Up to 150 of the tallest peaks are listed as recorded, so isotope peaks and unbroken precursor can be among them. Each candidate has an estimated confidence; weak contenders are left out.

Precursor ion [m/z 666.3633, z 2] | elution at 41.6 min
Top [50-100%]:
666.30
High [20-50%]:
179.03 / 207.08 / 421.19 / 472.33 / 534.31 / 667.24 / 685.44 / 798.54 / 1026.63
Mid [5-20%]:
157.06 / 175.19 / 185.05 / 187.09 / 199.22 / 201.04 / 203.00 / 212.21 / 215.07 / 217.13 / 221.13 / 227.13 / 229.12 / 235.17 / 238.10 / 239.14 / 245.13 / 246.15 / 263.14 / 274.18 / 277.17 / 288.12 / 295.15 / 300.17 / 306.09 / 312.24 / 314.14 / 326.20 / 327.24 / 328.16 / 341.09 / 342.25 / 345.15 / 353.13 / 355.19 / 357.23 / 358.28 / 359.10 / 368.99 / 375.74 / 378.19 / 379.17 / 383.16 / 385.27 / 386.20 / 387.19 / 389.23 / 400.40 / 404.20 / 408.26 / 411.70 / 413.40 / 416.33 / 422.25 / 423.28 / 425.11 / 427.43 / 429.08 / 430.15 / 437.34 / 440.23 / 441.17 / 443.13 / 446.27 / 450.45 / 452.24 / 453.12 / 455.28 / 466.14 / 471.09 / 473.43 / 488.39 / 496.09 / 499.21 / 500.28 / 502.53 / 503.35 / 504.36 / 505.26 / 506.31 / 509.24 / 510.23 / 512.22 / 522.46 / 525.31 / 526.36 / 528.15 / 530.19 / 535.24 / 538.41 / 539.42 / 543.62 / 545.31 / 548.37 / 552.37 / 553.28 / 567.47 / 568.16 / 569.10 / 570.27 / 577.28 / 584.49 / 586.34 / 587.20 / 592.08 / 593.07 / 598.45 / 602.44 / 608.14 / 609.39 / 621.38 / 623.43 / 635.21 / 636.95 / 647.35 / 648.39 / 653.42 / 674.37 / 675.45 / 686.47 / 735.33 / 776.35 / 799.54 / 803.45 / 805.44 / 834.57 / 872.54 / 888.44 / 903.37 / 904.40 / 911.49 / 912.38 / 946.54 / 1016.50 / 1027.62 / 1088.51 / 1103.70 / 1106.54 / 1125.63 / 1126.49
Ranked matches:
* [+43.0058]-YVDLIVNPEVK 90%
Modifications: carbamylation on the N-terminus
Formula: C61H98N14O19
Mass error: -0.9 ppm
Intensity explained: 28%
Residues whose order the peaks leave open: P8-K11
Fragment ions: 472.33 y4, 586.34 y5, 685.44 y6, 798.54 y7, 1026.63 y9, 1125.63 y10, 207.08 b1, 306.09 b2, 421.19 b3, 534.31 b4, 647.35 b5, 357.23 y3-H2O, 358.28 y3-NH3, 455.28 y4-NH3, 179.03 a1, 422.25 b3 isotope, 473.43 y4 isotope, 535.24 b4 isotope, 587.20 y5 isotope, 686.47 y6 isotope, 799.54 y7 isotope, 1027.62 y9 isotope, 1126.49 y10 isotope

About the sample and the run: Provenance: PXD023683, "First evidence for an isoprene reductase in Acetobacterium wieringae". Conditions of this sample: organism: enrichment culture (Acetobacterium wieringae and Comamonas sp.); material: cells; medium: H2/bicarbonate minimal medium; treatment: no isoprene; time: 10 days. The sample was digested using trypsin. The spectra come from Orbitrap Fusion Lumos, and fragmentation was by HCD. Fragment masses are of low resolution, good to about 0.5 m/z.